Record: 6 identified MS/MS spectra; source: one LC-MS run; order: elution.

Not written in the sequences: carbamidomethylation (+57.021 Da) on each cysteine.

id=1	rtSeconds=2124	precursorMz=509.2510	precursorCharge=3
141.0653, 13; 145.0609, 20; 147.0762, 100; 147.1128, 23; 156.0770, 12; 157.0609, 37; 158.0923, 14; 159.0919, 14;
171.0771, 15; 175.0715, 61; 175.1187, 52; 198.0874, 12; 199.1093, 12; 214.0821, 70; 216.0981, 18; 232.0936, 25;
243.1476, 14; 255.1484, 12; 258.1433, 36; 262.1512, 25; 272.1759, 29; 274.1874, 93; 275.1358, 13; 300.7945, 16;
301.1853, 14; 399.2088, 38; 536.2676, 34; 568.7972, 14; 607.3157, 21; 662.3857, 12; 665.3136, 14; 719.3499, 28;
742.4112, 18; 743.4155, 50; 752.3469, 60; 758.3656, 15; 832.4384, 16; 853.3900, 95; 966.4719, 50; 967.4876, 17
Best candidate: SSGASGLLTSEHHSR, confident
Mods: none
Error: +2.0 ppm
Matched intensity: 63%
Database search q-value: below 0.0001
Species: Rattus norvegicus
Neutral mass: 1524.731 Da
Peak identities:
175.1187,y1+
262.1512,y2+
399.2088,y3+
536.2676,y4+
665.3136,y5+
752.3469,y6+
853.3900,y7+
966.4719,y8+
568.7972,y10++
175.0715,b2+
232.0936,b3+
158.0923,y1-NH3+
157.0609,b2-H2O+
214.0821,b3-H2O+
147.0762,a2+
145.0609,internal SG
198.0874,internal SGA-H2O
216.0981,internal SGA
258.1433,internal SGL

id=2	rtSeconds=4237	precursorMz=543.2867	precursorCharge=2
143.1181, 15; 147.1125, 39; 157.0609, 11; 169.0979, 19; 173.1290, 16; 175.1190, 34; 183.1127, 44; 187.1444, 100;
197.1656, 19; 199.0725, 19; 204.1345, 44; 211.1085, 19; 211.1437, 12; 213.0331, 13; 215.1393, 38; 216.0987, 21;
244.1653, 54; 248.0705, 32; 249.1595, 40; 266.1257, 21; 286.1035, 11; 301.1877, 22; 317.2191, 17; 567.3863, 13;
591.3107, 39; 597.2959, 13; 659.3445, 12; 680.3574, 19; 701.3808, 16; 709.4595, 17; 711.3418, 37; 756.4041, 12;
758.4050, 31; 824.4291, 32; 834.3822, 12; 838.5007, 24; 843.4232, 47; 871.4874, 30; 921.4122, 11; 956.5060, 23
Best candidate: SCEAAPLLPK, confident
Mods: only the fixed ones
Error: +0.2 ppm
Matched intensity: 17%
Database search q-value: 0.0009
Species: Rattus norvegicus
Neutral mass: 1084.559 Da
Peak identities:
147.1125,y1+
244.1653,y2+
567.3863,y5+
709.4595,y7+
838.5007,y8+
248.0705,b2+

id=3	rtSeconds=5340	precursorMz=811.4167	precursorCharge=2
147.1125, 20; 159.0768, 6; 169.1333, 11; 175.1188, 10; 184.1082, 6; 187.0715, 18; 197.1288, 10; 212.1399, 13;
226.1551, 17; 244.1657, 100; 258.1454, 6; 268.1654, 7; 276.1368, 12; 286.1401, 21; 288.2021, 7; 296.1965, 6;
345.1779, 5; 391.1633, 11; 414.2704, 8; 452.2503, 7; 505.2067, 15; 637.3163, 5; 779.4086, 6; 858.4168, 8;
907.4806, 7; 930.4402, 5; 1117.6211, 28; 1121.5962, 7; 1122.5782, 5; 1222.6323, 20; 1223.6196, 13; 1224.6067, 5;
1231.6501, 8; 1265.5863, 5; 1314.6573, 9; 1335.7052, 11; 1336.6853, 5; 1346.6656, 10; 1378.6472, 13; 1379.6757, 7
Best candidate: M[Oxidation]KDNPLTNFSTIPK, confident
Mods: oxidation on M1
Error: +0.4 ppm
Matched intensity: 53%
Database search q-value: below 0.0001
Neutral mass: 1620.819 Da
Peak identities:
147.1125,y1+
244.1657,y2+
907.4806,y8+
1117.6211,y10+
1231.6501,y11+
276.1368,b2+
391.1633,b3+
505.2067,b4+
930.4402,b8+
1265.5863,b11+
1378.6472,b12+
226.1551,y2-H2O+
212.1399,b2-CH4SO+
1314.6573,b12-CH4SO+

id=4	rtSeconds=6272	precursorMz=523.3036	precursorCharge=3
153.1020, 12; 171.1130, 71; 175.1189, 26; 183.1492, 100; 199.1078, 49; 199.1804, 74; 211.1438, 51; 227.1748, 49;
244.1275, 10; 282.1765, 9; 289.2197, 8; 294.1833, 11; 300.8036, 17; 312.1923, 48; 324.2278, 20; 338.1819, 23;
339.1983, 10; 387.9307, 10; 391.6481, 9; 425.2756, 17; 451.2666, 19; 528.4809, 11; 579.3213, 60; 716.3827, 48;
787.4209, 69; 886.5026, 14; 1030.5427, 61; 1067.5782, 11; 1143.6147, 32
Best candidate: TPILLGSVAHQIYR, confident
Mods: none
Error: +0.5 ppm
Matched intensity: 85%
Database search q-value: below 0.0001
Species: Rattus norvegicus
Neutral mass: 1566.889 Da
Peak identities:
175.1189,y1+
338.1819,y2+
451.2666,y3+
579.3213,y4+
716.3827,y5+
787.4209,y6+
1030.5427,y9+
199.1078,b2+
312.1923,b3+
425.2756,b4+
294.1833,b3-H2O+
171.1130,a2+
183.1492,internal PI-CO
199.1804,internal IL-CO
211.1438,internal PI
227.1748,internal IL
244.1275,internal GSV
324.2278,internal PIL

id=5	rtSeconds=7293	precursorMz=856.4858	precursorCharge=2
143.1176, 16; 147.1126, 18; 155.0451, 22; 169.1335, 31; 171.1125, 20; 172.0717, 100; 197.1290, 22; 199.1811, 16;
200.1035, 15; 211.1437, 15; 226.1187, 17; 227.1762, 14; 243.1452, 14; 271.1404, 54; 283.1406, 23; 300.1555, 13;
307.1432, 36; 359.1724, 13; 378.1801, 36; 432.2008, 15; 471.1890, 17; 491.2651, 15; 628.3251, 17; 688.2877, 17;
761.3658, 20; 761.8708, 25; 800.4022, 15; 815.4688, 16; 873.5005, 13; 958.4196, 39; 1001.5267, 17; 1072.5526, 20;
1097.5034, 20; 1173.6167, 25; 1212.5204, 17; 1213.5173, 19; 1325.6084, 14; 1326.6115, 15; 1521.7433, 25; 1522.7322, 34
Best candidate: KSPLITAWPEELISK, fairly confident
Mods: none
Error: +0.8 ppm
Matched intensity: 9%
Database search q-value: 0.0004
Species: Rattus norvegicus
Neutral mass: 1710.957 Da
Peak identities:
147.1126,y1+
1001.5267,y8+
1072.5526,y9+
1173.6167,y10+

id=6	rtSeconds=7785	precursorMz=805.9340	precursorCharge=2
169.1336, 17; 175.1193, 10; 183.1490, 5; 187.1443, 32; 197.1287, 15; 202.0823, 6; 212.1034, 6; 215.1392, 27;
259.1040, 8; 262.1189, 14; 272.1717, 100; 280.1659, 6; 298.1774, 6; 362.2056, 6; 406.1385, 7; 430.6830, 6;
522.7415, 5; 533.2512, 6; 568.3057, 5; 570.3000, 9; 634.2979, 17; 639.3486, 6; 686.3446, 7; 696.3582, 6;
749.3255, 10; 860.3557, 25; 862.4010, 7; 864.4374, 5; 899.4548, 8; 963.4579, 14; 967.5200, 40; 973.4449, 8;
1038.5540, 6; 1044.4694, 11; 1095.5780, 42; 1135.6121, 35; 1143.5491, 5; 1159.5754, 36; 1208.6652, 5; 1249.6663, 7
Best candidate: TLFNPAPAIADLDPR, confident
Mods: none
Error: +4.4 ppm
Matched intensity: 52%
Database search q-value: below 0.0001
Species: Rattus norvegicus
Neutral mass: 1609.853 Da
Peak identities:
175.1193,y1+
272.1717,y2+
686.3446,y6+
967.5200,y9+
1038.5540,y10+
1135.6121,y11+
568.3057,y11++
1249.6663,y12+
215.1392,b2+
362.2056,b3+
197.1287,b2-H2O+
187.1443,a2+
212.1034,internal NP
262.1189,internal FN

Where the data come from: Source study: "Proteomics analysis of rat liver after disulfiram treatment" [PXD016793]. Organism: Rattus norvegicus. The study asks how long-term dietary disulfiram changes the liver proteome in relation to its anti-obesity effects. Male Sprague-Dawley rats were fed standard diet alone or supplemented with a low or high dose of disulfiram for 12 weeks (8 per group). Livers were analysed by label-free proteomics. Conditions of this sample: strain: Sprague-Dawley; material: liver; treatment: disulfiram; dose: 100 mg/kg body weight; medium: standard diet; time: 12 weeks. The proteins underwent trypsin digestion. The fragmentation method was HCD, and the measurements were made on Q Exactive.